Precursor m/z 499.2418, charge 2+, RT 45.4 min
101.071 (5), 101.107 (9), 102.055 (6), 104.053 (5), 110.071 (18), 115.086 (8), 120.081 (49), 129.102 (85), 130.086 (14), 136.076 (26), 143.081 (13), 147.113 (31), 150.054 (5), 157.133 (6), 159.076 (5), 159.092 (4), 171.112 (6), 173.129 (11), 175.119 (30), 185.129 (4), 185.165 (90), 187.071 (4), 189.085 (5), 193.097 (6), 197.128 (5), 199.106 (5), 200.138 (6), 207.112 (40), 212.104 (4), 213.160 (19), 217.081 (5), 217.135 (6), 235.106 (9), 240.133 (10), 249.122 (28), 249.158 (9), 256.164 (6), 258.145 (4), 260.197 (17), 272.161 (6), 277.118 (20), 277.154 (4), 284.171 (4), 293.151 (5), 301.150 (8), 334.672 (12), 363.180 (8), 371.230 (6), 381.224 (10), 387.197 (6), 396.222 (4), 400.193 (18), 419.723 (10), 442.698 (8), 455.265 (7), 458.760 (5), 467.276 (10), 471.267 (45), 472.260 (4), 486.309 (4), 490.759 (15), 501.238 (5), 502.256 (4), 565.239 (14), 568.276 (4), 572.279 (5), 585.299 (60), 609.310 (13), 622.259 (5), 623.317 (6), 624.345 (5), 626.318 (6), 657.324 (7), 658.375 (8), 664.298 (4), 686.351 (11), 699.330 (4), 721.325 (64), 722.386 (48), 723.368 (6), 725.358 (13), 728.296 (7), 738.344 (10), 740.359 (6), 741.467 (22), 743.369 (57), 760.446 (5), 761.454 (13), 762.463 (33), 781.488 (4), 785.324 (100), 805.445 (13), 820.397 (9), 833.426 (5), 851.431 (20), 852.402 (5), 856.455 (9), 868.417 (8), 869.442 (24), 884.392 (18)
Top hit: LVGYM[Oxidation]QDR, firm
Elemental formula: C42H68N12O14S
Calculated mass: 996.4699 Da
Cleavages seen: 5 of 7
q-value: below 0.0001
Neutral mass: 996.469 Da
Peak assignments: Imm-Q (101.071) | Imm-M (104.053) | Imm-Y (136.076) | y1 (175.119) | a2 (185.165) | b2 (213.160) | y3-H2O (400.193) | y7²⁺ (442.698) | y4-CH4SO (501.238) | y4 (565.239) | y6-CH4SO (721.325) | y5 (728.296) | y6 (785.324) | y7-CH4SO (820.397) | y7 (884.392)
Probable co-eluting peptide: AAIGTPTPDR (2+, m/z 499.77): b2 (143.081) | b3 (256.164) | y3 (387.197) | y5 (585.299) | y6 (686.351) | y7 (743.369) | y8 (856.455)

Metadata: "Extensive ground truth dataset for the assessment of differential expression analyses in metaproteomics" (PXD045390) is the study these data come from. Digestion of the proteins employed trypsin. Instrument: Orbitrap Exploris 480; fragmentation: HCD.